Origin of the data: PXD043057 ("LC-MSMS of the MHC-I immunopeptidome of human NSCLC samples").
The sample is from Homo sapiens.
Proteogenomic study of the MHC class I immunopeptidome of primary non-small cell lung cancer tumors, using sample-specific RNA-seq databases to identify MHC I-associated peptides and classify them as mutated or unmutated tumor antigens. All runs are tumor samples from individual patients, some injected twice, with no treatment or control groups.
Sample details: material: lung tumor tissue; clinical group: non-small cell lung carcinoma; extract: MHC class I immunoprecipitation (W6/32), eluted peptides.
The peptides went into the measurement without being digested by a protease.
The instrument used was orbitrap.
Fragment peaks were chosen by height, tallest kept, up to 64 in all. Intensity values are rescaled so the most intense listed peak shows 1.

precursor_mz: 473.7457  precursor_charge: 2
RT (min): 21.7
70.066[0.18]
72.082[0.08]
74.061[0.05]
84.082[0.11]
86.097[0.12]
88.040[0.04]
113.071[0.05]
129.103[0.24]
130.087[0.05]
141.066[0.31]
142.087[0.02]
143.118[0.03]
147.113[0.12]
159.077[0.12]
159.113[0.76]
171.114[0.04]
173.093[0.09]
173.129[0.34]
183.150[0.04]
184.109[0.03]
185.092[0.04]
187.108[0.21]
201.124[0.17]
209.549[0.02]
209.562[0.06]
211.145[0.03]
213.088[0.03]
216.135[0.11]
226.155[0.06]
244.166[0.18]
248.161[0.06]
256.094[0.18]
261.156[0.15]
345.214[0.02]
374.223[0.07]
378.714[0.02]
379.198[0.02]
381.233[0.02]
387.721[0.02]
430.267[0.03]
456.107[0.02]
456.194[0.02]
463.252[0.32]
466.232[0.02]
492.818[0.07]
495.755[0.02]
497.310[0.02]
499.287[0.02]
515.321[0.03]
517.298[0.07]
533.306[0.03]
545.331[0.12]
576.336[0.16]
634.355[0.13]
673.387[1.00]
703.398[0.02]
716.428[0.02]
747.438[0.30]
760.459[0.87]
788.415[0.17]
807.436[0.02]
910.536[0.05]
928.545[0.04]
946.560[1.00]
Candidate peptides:
1. GTDPISQTK, firm
Chemical formula: C39H67N11O16 | Calculated monoisotopic mass: 945.4767 Da | Share of listed intensity explained: 37% | Measured neutral mass: 945.477 Da | Order not fixed by the main ion series: G1-T2, S6-Q7
Fragment annotation:
70.066[0.18] imm. P
72.082[0.08] unknown
74.061[0.05] imm. T
84.082[0.11] imm. K-17
86.097[0.12] imm. L/I
88.040[0.04] imm. D
113.071[0.05] unknown
129.103[0.24] y1-18
130.087[0.05] y1-17
141.066[0.31] b2-18
142.087[0.02] unknown
143.118[0.03] unknown
147.113[0.12] y1
159.077[0.12] b2
159.113[0.76] unknown
171.114[0.04] unknown
173.093[0.09] unknown
173.129[0.34] unknown
183.150[0.04] unknown
184.109[0.03] unknown
185.092[0.04] unknown
187.108[0.21] unknown
201.124[0.17] unknown
209.549[0.02] unknown
209.562[0.06] unknown
211.145[0.03] unknown
213.088[0.03] unknown
216.135[0.11] unknown
226.155[0.06] unknown
244.166[0.18] unknown
248.161[0.06] y2
256.094[0.18] b3-18
261.156[0.15] unknown
345.214[0.02] unknown
374.223[0.07] unknown
378.714[0.02] unknown
379.198[0.02] unknown
381.233[0.02] unknown
387.721[0.02] unknown
430.267[0.03] unknown
456.107[0.02] unknown
456.194[0.02] unknown
463.252[0.32] y4
466.232[0.02] b5-18
492.818[0.07] unknown
495.755[0.02] unknown
497.310[0.02] unknown
499.287[0.02] unknown
515.321[0.03] unknown
517.298[0.07] unknown
533.306[0.03] unknown
545.331[0.12] unknown
576.336[0.16] y5
634.355[0.13] unknown
673.387[1.00] y6
703.398[0.02] unknown
716.428[0.02] unknown
747.438[0.30] unknown
760.459[0.87] unknown
788.415[0.17] y7
807.436[0.02] unknown
910.536[0.05] unknown
928.545[0.04] unknown
946.560[1.00] unknown
Probable second peptide in the scan: SVSKLSTPK, charge 2, m/z 473.78; its peaks: 187.108: b2; 244.166: y2; 345.214: y3; 515.321: b5; 545.331: y5; 703.398: b7; 760.459: y7